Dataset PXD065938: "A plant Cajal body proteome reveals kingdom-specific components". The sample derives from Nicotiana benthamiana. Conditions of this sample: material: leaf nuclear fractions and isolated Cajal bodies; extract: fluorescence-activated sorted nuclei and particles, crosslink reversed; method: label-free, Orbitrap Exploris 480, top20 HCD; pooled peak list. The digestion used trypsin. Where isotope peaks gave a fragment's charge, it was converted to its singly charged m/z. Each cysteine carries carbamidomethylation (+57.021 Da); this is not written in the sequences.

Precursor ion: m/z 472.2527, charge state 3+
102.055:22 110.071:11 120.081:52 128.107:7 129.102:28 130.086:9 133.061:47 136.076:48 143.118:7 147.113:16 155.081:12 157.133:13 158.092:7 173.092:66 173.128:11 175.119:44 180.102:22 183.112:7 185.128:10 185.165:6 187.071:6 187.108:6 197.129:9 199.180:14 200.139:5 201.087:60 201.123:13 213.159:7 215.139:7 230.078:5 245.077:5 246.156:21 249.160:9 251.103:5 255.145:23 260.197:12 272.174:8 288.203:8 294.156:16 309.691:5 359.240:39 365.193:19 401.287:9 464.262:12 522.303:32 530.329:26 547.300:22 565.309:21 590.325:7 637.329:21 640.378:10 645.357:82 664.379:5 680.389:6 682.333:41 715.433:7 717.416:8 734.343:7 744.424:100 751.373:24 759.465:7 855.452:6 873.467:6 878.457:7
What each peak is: y1 175.119; y2 246.156; y3 359.240; y4 522.303; y5 637.329; y6 751.373; b3 294.156; b4 365.193; b5 464.262; b6 565.309; b7 664.379; y1-NH3 158.092; y6-NH3 734.343; b6-H2O 547.300; a2 129.102; imm H 110.071; imm Y 136.076
Match: GVHAVTVNDYLAR
Posterior probability: 99%
Calculated mass: 1413.7365 Da | Bonds covered: 10 of 12 | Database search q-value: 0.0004 | Residues whose order the peaks leave open: G1-H3